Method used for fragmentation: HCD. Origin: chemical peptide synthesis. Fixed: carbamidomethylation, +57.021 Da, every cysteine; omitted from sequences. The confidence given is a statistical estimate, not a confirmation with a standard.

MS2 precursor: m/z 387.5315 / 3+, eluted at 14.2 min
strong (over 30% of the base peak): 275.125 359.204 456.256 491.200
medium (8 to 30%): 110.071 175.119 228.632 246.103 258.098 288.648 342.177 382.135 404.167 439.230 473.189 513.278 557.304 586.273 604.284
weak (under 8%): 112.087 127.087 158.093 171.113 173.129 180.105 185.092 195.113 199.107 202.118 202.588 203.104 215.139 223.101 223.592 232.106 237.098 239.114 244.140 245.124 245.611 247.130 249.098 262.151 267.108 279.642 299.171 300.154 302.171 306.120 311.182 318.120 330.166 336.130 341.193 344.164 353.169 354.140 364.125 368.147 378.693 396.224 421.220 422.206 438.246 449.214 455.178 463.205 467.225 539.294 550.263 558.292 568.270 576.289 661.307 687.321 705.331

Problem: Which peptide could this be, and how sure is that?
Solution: HHESITPPSR - 99%

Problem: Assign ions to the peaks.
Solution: 110.071 imm H; 112.087 imm R-NH3; 158.093 y1-NH3; 171.113 int TP-CO; 175.119 y1; 180.105 y3++; 185.092 int PS; 195.113 int PP; 199.107 int TP; 202.588 b3++; 215.139 int IT; 228.632 y4++; 237.098 b4-H2O++; 239.114 int HE-CO; 244.140 y2-H2O; 245.124 y2-NH3; 246.103 b4++; 247.130 a2; 249.098 int HE-H2O; 262.151 y2; 267.108 int HE; 275.125 b2; 302.171 int SIT; 330.166 int ESI; 336.130 int HES-H2O; 341.193 y3-H2O; 342.177 y3-NH3; 344.164 b6-H2O++; 353.169 b6++; 354.140 int HES; 359.204 y3; 404.167 b3; 438.246 y4-H2O; 439.230 y4-NH3; 456.256 y4; 463.205 a4; 467.225 int HESI; 473.189 b4-H2O; 491.200 b4; 539.294 y5-H2O; 557.304 y5; 576.289 a5; 586.273 b5-H2O; 604.284 b5; 687.321 b6-H2O; 705.331 b6

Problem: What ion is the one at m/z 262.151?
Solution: The ion observed at m/z 262.151 is y2. It represents the last 2 residues (SR), charge 1+.

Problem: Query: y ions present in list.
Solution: y1, y2, y3, y4 and y5.